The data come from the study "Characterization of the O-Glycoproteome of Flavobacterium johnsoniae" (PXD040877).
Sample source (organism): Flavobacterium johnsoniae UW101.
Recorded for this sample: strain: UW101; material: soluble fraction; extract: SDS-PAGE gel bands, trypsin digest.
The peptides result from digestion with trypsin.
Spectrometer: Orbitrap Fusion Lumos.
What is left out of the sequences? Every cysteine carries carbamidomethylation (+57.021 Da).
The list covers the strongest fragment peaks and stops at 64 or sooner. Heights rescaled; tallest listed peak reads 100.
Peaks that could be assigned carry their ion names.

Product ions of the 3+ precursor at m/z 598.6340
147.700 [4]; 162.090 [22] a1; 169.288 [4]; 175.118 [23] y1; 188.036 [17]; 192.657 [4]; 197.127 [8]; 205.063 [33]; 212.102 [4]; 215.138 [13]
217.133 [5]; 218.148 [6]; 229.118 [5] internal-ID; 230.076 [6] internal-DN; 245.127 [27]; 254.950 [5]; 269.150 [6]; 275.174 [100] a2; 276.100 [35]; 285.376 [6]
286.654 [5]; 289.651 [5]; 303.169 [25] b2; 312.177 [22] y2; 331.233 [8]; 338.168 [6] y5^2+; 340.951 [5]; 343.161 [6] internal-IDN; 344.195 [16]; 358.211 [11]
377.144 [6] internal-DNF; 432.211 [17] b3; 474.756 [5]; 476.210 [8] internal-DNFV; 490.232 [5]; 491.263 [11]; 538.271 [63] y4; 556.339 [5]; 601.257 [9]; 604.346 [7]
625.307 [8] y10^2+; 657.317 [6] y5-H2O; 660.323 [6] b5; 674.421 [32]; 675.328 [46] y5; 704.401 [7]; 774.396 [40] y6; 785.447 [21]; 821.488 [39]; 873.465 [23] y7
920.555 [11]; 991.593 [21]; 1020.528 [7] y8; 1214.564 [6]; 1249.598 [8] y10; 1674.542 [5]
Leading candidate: [Delta:H(2)C(2)]-YLEIDNFVVHPEHR (0.85)
Mods: an acetaldehyde adduct on the N-terminus; Calculated monoisotopic mass: 1792.8897 Da; Explained intensity: 52%; Cleavages seen: 11 of 13; Taxon: Flavobacterium johnsoniae; Neutral mass: 1792.880 Da; Order not shown by the fragments: Y1-L2, P11-E12